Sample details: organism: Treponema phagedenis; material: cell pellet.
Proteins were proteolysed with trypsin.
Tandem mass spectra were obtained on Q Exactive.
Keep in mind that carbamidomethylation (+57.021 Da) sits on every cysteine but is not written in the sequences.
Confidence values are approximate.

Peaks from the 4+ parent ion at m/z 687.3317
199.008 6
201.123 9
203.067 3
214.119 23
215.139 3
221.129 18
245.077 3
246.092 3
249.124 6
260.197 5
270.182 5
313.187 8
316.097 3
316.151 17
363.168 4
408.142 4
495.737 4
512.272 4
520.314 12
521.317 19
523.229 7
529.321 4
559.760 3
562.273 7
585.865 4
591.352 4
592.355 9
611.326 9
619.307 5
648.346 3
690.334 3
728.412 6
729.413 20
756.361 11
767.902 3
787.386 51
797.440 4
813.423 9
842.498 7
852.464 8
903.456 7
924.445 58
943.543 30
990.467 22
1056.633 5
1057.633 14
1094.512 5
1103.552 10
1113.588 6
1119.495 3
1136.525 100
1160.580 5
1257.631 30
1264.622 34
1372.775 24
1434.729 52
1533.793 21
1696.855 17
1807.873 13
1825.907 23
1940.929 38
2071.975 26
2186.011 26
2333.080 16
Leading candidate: NVVTFNMDEYVGLKPDHPQSYHR [99%]
Formula: C122H180N34O37S | Precursor error: +0.3 ppm | Share of listed intensity explained: 61% | Bond coverage: 16 of 22 | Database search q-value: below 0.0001 | Neutral mass: 2745.298 Da | Order taken from the database: N1-V2, G12-L13, P15-D16, S20-R23
Peaks accounted for: 562.273 -> y4, 690.334 -> y5 +Q, 787.386 -> y6 +P, 924.445 -> y7 +H, 1136.525 -> y9 +PD, 1264.622 -> y10 +K, 1434.729 -> y12 +GL, 1533.793 -> y13 +V, 1696.855 -> y14 +Y, 1825.907 -> y15 +E, 1940.929 -> y16 +D, 2071.975 -> y17 +M, 2186.011 -> y18 +N, 2333.080 -> y19 +F, 214.119 -> b2 +NV, 313.187 -> b3 +V, 1119.495 -> y9-17, 559.760 -> y9-18^2, 201.123 -> int. VT, 221.129 -> int. TF-28, 245.077 -> int. DE, 246.092 -> int. NM, 249.124 -> int. TF, 270.182 -> int. VGL, 363.168 -> int. TFN, 408.142 -> int. DEY
Probable co-eluting peptide: SDIITLHAPYIK (2+), giving 203.067 -> b2, 260.197 -> y2, 316.151 -> b3, 520.314 -> y4, 591.352 -> y5, 728.412 -> y6